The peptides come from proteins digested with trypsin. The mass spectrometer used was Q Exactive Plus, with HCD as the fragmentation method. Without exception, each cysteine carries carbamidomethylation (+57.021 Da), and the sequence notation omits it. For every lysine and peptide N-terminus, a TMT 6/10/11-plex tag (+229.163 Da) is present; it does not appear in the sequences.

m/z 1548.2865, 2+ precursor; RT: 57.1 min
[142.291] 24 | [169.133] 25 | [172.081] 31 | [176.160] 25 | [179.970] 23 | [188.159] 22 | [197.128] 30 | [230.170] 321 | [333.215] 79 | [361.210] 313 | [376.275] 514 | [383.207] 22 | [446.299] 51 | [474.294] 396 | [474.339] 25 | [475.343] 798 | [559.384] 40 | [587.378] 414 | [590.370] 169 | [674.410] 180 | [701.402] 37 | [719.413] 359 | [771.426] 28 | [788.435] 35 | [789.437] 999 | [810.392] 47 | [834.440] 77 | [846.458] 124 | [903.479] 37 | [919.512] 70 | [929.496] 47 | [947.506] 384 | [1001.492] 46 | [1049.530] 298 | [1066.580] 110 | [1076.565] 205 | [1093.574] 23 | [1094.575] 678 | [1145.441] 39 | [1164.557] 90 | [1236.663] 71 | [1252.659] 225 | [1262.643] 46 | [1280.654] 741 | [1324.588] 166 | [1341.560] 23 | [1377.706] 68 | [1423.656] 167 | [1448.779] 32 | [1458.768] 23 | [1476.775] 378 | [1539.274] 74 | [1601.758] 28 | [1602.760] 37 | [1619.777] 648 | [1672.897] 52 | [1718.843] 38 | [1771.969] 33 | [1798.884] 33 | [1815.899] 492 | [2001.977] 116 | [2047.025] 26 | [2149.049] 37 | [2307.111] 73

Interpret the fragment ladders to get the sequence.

The precursor sits at m/z 1548.2865 with charge 2+, so the neutral mass is 3094.558 Da.

Reading from the C-terminal end, the y series starts at water plus a proton (19.018):
y1 376.275: +357.257 = K(+229.16)
y2 475.343: +99.068 = V
y3 590.370: +115.027 = D
y4 719.413: +129.043 = E
y5 834.440: +115.027 = D
y7 1049.530: +215.090 = a gap (could be N + T, or Q + S, in either order)
y8 1164.557: +115.027 = D
y9 1324.588: +160.031 = C(+57.02)
y10 1423.656: +99.068 = V
y12 1619.777: +196.121 = a gap (could be P + V, in either order)
y13 1718.843: +99.066 = V
y14 1815.899: +97.056 = P
y15 2001.977: +186.078 = W
y16 2149.049: +147.072 = F
y18 2307.111: +158.062 = a gap (could be A + S, or G + T, in either order)
From the last y ion to the intact peptide (MH+): 788.45 = residues not identified by this step

The b-ion series, read from the N-terminus, with a start of 1.007 (one proton):
b1 361.210: +360.203 = M with the terminal +229.16
b2 474.294: +113.084 = L/I
b3 587.378: +113.084 = L/I
b4 674.410: +87.032 = S
b5 789.437: +115.027 = D
b6 846.458: +57.021 = G
b7 947.506: +101.048 = T
b8 1094.575: +147.069 = F
b9 1280.654: +186.079 = W
b10 1377.706: +97.052 = P
b11 1476.775: +99.069 = V
b13 1672.897: +196.122 = a gap (could be P + V, in either order)
b14 1771.969: +99.072 = V
b16 2047.025: +275.056 = a gap (could be C(+57.02) + D, in either order)

These steps get as far as MLLSDGTFWPV{196.122}VCD{215.090}DEDVK, leaving the gaps open. Mass does not tell L from I, so L stands for either.

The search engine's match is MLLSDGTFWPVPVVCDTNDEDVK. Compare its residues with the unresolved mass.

196.122 = PV (calculated 196.121)
215.090 = TN (calculated 215.091)
Peptide mass: 3094.540 Da (calculated).

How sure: 0.99
Ions assigned: [(169.133, "int PV-28"), (197.128, "int PV"), (230.170, "whole tag"), (333.215, "a1"), (361.210, "b1"), (376.275, "y1"), (383.207, "int WPV"), (446.299, "a2"), (474.294, "b2"), (475.343, "y2"), (559.384, "a3"), (587.378, "b3"), (590.370, "y3"), (674.410, "b4"), (701.402, "y4-18"), (719.413, "y4"), (771.426, "b5-18"), (789.437, "b5"), (810.392, "y12^2"), (834.440, "y5"), (846.458, "b6"), (919.512, "a7"), (929.496, "b7-18"), (947.506, "b7"), (1001.492, "y15^2"), (1049.530, "y7"), (1066.580, "a8"), (1076.565, "b8-18"), (1094.575, "b8"), (1164.557, "y8"), (1252.659, "a9"), (1262.643, "b9-18"), (1280.654, "b9"), (1324.588, "y9"), (1377.706, "b10"), (1423.656, "y10"), (1448.779, "a11"), (1458.768, "b11-18"), (1476.775, "b11"), (1539.274, "prec-18^2"), (1601.758, "y12-18"), (1602.760, "y12-17"), (1619.777, "y12"), (1672.897, "b13"), (1718.843, "y13"), (1771.969, "b14"), (1798.884, "y14-17"), (1815.899, "y14"), (2001.977, "y15"), (2047.025, "b16"), (2149.049, "y16"), (2307.111, "y18")]